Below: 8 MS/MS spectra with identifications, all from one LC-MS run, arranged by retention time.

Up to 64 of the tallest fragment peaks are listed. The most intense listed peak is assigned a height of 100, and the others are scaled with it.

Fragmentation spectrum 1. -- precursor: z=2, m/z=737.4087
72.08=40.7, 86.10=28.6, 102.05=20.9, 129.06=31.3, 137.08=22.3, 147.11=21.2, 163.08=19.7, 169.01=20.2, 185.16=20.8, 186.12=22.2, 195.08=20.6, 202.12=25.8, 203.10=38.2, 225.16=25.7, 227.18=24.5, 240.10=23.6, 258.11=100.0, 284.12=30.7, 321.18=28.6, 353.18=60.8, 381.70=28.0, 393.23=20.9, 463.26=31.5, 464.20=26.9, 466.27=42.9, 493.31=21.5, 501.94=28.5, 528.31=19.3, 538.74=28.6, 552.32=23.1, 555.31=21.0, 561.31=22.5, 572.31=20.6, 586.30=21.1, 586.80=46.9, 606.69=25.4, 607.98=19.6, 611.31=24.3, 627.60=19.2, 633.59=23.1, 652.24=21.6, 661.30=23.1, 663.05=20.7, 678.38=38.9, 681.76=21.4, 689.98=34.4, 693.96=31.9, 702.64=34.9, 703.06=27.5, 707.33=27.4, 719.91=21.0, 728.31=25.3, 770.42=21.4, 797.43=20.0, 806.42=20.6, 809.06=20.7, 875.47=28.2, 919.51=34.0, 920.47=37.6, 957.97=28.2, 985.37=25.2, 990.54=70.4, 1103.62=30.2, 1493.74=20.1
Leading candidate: EQLLALETLAASSK
Reliability: very high, 99%
Elemental formula: C64H112N16O23 | Bond coverage: 8 of 13
Assigned peaks:
m/z 258.11: b2+
m/z 990.54: y10+
m/z 353.18: b3-H2O+
m/z 466.27: b4-H2O+
m/z 919.51: y9+
m/z 463.26: y5+
m/z 1103.62: y11+
m/z 321.18: y3+
m/z 86.10: imm L/I
m/z 240.10: b2-H2O+
m/z 552.32: y11++
m/z 555.31: b5+
m/z 806.42: y8+
m/z 797.43: b7+

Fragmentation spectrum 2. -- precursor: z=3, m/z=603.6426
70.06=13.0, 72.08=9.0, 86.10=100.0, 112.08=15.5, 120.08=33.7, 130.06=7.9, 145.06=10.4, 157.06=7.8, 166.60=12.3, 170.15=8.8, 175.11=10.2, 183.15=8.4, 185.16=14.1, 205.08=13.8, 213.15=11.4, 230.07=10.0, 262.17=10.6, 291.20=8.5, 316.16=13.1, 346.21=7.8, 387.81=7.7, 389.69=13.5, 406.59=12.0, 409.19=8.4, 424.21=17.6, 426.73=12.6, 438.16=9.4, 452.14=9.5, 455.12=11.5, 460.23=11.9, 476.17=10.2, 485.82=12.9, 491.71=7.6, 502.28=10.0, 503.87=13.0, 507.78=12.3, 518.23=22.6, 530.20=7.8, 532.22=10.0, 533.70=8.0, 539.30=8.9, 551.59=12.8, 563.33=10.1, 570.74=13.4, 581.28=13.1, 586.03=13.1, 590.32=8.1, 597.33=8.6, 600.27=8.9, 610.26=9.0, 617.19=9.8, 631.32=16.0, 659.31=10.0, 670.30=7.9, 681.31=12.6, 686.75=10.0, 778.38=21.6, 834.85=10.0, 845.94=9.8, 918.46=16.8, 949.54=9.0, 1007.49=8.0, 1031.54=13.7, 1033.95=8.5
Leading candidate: LFDKDLDAIFLNDNR
Reliability: high, 90%
Elemental formula: C81H125N21O26 | Bond coverage: 5 of 14
Assigned peaks:
m/z 86.10: imm L/I
m/z 120.08: imm F
m/z 518.23: y4+
m/z 778.38: y6+
m/z 424.21: b7++
m/z 918.46: b8+
m/z 631.32: y5+
m/z 1031.54: b9+
m/z 389.69: y6++
m/z 316.16: y5++

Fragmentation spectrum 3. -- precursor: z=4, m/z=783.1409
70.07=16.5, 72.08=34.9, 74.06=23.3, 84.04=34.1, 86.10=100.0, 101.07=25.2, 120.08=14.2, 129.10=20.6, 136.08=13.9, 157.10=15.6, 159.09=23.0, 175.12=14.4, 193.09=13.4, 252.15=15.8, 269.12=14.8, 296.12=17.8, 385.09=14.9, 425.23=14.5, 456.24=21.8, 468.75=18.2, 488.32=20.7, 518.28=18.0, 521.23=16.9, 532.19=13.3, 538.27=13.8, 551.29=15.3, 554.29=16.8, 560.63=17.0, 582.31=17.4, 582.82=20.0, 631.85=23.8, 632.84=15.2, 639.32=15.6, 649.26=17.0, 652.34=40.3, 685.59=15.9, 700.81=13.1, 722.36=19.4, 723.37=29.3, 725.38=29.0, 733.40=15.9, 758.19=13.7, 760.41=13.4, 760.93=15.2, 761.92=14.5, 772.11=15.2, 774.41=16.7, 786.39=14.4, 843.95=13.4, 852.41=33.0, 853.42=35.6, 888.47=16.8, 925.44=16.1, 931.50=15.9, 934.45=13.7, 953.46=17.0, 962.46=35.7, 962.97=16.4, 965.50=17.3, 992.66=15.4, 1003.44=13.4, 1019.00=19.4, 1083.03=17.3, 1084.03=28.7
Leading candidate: KLEHLPSMVAGVWSDDSALQLEATTQFR
Reliability: high, 90%
Elemental formula: C138H217N37O44S | Bond coverage: 12 of 27
Assigned peaks:
m/z 86.10: imm L/I
m/z 652.34: y5+
m/z 962.46: b18++
m/z 853.42: y7+ isotope
m/z 72.08: imm V
m/z 84.04: imm E-H2O
m/z 852.41: y7+
m/z 723.37: y6+
m/z 101.07: imm Q
m/z 631.85: b12++
m/z 74.06: imm T
m/z 159.09: imm W
m/z 129.10: int. GV-CO
m/z 582.82: b11++ isotope
m/z 722.36: b20+++
m/z 1019.00: b19++
m/z 468.75: b8++
m/z 518.28: b9++
m/z 582.31: b11++
m/z 1083.03: b20++
m/z 965.50: y8+
m/z 953.46: b18-H2O++
m/z 70.07: imm P
m/z 925.44: y16-H2O++
m/z 157.10: int. GV
m/z 551.29: y4+
m/z 175.12: y1+
m/z 120.08: imm F
m/z 538.27: y9-H2O++
m/z 934.45: y16++

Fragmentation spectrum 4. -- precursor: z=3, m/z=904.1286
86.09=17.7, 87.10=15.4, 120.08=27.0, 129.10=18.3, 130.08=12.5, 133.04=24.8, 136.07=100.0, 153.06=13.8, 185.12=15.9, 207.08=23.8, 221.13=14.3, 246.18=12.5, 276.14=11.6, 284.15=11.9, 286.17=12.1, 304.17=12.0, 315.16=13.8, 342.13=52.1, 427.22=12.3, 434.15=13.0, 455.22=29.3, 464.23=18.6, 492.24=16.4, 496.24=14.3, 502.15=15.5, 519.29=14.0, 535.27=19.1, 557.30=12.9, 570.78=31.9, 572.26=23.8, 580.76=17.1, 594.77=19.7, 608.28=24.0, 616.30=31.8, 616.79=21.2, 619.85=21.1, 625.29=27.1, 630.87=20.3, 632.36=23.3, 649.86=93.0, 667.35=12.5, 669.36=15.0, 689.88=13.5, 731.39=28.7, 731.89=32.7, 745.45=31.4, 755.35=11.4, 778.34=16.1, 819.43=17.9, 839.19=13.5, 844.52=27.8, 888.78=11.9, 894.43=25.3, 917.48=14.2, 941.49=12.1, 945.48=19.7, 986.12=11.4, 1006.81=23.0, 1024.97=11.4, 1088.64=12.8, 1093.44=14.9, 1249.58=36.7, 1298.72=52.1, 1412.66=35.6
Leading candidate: KGGPSLEFTC[+57.0215]TAYPDEIVIDSLAVK
Reliability: high, 90%
Elemental formula: C121H192N28O40S | Bond coverage: 9 of 24
Assigned peaks:
m/z 136.07: imm Y
m/z 649.86: y12++
m/z 1298.72: y12+
m/z 1249.58: b12+
m/z 1412.66: b13+
m/z 731.89: y13++ isotope
m/z 616.30: b12-H2O++
m/z 745.45: y7+
m/z 455.22: int. PDEI
m/z 731.39: y13++
m/z 844.52: y8+
m/z 625.29: b12++
m/z 120.08: imm F
m/z 133.04: imm C(cam)
m/z 632.36: y6+
m/z 616.79: b12-NH3++
m/z 669.36: b7+
m/z 917.48: b9+
m/z 246.18: y2+
m/z 755.35: b14++

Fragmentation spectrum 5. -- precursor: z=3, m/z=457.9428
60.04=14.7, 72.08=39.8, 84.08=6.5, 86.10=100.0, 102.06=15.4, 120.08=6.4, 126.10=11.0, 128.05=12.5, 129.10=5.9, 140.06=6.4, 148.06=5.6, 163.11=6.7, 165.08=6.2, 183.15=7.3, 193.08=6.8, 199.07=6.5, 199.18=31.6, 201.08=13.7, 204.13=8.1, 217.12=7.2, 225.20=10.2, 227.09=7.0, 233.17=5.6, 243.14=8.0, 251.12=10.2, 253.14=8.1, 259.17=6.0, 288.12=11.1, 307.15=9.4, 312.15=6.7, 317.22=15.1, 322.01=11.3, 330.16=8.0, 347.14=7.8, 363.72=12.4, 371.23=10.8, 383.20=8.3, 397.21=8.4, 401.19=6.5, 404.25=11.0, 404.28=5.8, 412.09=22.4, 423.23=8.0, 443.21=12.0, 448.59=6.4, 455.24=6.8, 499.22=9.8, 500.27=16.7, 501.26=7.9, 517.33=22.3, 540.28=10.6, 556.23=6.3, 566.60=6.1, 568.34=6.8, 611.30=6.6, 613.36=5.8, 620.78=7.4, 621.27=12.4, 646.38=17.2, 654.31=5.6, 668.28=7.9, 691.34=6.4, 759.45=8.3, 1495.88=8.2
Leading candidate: LLSEAVLESIIGK
Reliability: high, 90%
Elemental formula: C62H110N14O20 | Bond coverage: 4 of 12
Assigned peaks:
m/z 86.10: imm L/I
m/z 72.08: imm V
m/z 199.18: a2+
m/z 517.33: y5+
m/z 646.38: y6+
m/z 102.06: imm E
m/z 317.22: y3+
m/z 60.04: imm S
m/z 371.23: y7-H2O++
m/z 759.45: y7+
m/z 84.08: imm K-NH3
m/z 259.17: y5++
m/z 129.10: y1-H2O+
m/z 613.36: b6+

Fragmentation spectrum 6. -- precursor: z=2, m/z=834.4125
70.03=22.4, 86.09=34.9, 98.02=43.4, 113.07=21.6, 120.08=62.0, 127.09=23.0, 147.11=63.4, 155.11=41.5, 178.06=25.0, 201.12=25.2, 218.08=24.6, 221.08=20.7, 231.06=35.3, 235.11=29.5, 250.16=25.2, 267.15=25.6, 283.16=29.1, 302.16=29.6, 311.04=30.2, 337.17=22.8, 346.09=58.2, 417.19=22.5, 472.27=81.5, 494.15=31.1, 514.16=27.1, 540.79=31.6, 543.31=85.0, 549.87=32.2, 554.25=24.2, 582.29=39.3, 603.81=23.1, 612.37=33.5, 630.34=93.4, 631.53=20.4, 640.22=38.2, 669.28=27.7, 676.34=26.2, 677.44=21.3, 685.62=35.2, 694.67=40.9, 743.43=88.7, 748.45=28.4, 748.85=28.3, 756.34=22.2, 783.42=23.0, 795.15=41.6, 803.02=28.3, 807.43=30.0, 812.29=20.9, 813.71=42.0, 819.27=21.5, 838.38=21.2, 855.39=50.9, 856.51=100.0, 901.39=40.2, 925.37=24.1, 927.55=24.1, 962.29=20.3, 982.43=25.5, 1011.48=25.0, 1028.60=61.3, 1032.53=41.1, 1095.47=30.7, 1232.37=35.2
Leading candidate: DDDFFTALISAPVEK
Reliability: very high, 99%
Elemental formula: C76H114N16O26 | Bond coverage: 9 of 14
Assigned peaks:
m/z 856.51: y8+
m/z 630.34: y6+
m/z 743.43: y7+
m/z 543.31: y5+
m/z 472.27: y4+
m/z 120.08: imm F
m/z 1028.60: y10+
m/z 346.09: b3+
m/z 640.22: b5+
m/z 231.06: b2+
m/z 86.09: imm L/I
m/z 927.55: y9+

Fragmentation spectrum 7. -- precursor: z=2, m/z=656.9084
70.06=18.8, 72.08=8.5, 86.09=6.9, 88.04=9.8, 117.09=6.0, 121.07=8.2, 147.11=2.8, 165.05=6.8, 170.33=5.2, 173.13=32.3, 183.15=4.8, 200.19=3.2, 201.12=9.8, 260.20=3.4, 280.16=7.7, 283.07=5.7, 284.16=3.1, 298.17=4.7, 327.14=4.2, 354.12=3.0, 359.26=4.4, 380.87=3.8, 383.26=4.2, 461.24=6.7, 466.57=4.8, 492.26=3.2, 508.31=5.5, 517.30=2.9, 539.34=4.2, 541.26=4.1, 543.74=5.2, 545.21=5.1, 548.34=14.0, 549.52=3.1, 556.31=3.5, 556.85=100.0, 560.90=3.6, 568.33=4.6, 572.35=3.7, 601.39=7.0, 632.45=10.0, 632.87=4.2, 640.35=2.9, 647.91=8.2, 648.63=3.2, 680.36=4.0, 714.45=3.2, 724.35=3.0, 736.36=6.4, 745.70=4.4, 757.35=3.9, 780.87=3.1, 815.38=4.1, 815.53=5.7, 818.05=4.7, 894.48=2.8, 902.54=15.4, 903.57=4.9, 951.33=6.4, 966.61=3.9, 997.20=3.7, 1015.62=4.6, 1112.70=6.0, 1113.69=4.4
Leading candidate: SLPLSTLIEVLK
Reliability: very high, 99%
Elemental formula: C61H109N13O18 | Bond coverage: 8 of 11
Assigned peaks:
m/z 556.85: y10++
m/z 173.13: a2+
m/z 70.06: imm P
m/z 902.54: y8+
m/z 548.34: y10-NH3++
m/z 201.12: b2+
m/z 72.08: imm V
m/z 647.91: prec-H2O++
m/z 280.16: b3-H2O+
m/z 601.39: y5+
m/z 86.09: imm L/I
m/z 1112.70: y10+
m/z 815.53: y7+
m/z 508.31: y9++
m/z 298.17: b3+
m/z 1015.62: y9+
m/z 359.26: y3+
m/z 260.20: y2+
m/z 147.11: y1+

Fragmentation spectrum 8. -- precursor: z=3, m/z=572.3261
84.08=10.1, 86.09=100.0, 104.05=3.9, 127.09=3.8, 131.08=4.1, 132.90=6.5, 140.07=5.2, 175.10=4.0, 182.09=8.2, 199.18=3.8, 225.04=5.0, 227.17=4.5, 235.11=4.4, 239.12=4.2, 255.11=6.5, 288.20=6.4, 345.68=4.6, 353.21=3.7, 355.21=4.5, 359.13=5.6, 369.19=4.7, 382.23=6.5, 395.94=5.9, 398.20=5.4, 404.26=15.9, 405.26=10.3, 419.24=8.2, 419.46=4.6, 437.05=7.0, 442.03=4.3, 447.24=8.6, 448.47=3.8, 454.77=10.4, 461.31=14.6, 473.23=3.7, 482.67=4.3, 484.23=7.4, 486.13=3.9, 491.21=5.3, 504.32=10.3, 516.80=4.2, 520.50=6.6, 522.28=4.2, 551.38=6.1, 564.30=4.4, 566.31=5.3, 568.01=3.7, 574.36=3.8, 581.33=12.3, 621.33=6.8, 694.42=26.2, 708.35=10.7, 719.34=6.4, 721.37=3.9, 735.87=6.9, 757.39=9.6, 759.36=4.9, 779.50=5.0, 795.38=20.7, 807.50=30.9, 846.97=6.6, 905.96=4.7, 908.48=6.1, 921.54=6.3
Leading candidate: KANPVALLLSSAMMLR
Reliability: very high, 99%
Elemental formula: C75H135N21O20S2 | Bond coverage: 8 of 15
Assigned peaks:
m/z 86.09: imm L/I
m/z 807.50: b8+
m/z 694.42: b7+
m/z 795.38: y7+
m/z 404.26: b8++
m/z 581.33: b6+
m/z 708.35: y6+
m/z 504.32: b10++
m/z 84.08: imm K-NH3
m/z 419.24: y3+
m/z 621.33: y5+
m/z 288.20: y2+
m/z 908.48: y8+
m/z 398.20: y7++
m/z 345.68: y6-H2O++
m/z 104.05: imm M

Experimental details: Derived from Morus alba. Sample conditions: material: suspension culture cells; extract: total protein, phenol extraction, tryptic digest. The protease here was trypsin. MS2 spectra: CID, acquired on 6550 iFunnel Q-TOF LC/MS.